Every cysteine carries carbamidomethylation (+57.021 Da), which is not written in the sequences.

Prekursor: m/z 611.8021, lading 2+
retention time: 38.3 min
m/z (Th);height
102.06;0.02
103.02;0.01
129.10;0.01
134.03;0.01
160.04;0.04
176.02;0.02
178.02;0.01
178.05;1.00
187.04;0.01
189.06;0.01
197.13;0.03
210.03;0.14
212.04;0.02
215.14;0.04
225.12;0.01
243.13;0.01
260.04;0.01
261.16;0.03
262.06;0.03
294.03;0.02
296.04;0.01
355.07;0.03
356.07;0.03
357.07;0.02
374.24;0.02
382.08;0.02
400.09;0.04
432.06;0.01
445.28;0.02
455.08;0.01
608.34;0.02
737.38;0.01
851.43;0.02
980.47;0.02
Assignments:
- a1, 102.06
- y1-18, 129.10
- a2, 215.14
- b2-18, 225.12
- b2, 243.13
- y2, 261.16
- y3, 374.24
- y4, 445.28
- y5, 608.34
- y6, 737.38
- y7, 851.43
- y8, 980.47
Candidate: ELENEYAINK
Confidence: probable
Alternative assignments: none in contention
Formula: C53H83N13O20
Precursor error: +1.6 ppm
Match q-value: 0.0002
Neutral mass: 1221.590 Da
Order not fixed by the main ion series: E1-L2, N9-K10

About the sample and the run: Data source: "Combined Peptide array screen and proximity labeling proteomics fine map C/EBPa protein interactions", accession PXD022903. The biological source of the sample is Homo sapiens. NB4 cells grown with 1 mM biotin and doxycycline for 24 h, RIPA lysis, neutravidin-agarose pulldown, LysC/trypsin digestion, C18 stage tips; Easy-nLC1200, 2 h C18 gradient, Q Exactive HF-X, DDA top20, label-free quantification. Experimental condition: strain: NB4; material: cells; extract: neutravidin pulldown of biotinylated proteins; method: BioID, label-free DDA, Q Exactive HF-X. enzyme=trypsin. Note that fragmentation was by HCD.